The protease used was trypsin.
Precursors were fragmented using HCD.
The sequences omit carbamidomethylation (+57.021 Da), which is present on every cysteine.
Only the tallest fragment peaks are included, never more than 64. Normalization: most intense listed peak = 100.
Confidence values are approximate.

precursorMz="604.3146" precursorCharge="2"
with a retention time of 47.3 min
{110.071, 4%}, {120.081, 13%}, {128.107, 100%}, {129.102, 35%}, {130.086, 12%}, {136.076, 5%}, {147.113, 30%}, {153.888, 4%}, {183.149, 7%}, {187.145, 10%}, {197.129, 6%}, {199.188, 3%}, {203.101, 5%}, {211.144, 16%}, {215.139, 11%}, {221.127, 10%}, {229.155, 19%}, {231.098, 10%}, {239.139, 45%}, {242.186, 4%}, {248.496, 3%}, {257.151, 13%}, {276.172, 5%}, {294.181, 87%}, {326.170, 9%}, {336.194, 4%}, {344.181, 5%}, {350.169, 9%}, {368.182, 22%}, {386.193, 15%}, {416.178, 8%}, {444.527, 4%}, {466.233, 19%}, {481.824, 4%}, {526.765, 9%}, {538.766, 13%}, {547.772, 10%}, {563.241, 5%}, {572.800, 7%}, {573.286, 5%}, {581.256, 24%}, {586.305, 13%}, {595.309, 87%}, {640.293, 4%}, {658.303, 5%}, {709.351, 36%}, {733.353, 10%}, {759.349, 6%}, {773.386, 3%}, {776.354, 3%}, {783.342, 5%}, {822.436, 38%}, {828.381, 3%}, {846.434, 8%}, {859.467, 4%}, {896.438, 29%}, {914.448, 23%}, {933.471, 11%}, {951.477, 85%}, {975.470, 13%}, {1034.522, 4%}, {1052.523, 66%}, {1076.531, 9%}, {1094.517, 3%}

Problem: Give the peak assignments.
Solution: 147.113 [y1 +K], 294.181 [y2 +F], 466.233 [y4 +GD], 581.256 [y5 +D], 709.351 [y6 +K], 822.436 [y7 +I], 951.477 [y8 +E], 1052.523 [y9 +T], 526.765 [y9 2+], 257.151 [b2 +[Acetyl]-IT], 386.193 [b3 +E], 914.448 [b8], 129.102 [y1-H2O], 130.086 [y1-NH3], 276.172 [y2-H2O], 563.241 [y5-H2O], 933.471 [y8-H2O], 1034.522 [y9-H2O], 239.139 [b2-H2O], 368.182 [b3-H2O], 896.438 [b8-H2O], 128.107 [a1], 229.155 [a2], 595.309 [parent-H2O 2+], 203.101 [TE-CO internal], 231.098 [TE internal], 242.186 [IK internal], 326.170 [TEI-H2O internal], 344.181 [TEI internal], 416.178 [KDGD internal], 120.081 [imm(F)]

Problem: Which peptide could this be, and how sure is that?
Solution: [Acetyl]-ITEIKDGDFK [99%]

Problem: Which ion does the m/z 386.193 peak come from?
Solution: That's b3 at m/z 386.193, in other words the first 3 residues (ITE), charge 1+.

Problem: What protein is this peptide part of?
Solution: Decorin (DCN, P07585), residues 93 to 102.